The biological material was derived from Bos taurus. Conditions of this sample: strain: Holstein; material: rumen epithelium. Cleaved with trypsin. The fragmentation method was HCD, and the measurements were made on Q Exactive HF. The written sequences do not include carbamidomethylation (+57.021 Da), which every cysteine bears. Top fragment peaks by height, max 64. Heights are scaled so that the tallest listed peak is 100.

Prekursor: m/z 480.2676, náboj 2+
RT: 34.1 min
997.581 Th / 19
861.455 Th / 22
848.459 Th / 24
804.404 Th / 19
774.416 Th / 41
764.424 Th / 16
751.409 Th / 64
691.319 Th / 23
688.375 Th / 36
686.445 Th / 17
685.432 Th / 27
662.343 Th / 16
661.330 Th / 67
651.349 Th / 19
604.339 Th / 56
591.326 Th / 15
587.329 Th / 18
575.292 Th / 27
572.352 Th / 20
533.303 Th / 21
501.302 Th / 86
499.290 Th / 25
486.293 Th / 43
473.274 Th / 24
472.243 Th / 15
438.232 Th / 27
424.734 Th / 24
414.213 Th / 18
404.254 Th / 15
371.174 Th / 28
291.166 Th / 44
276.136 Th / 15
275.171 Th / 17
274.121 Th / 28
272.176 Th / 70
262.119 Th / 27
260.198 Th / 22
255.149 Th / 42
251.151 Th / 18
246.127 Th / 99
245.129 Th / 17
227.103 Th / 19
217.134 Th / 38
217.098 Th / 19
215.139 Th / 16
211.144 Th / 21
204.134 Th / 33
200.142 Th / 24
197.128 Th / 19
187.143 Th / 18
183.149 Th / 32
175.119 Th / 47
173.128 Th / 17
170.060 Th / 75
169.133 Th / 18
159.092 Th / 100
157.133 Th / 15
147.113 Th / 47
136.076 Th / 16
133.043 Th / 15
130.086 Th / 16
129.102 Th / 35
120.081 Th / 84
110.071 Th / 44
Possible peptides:
* KGLCLSPGK [high, 95%]
Mods: only the fixed ones
Chemical formula: C41H74N12O12S
Calculated monoisotopic mass: 958.5270 Da
Precursor error: -6.6 ppm
Intensity explained: 17%
Cleavages seen: 5 of 8
Protein: Zinc finger protein 112 (ZNF112, F1MDI6)
Species: Bos taurus
Measured neutral mass: 958.521 Da
Residues the ladder does not order: K1-G2, L5-P7
What each peak is: 501.302 -> y5, 661.330 -> y6, 147.113 -> y1, 774.416 -> y7, 129.102 -> y1-H2O, 204.134 -> y2, 130.086 -> y1-NH3, 133.043 -> immonium C(cam)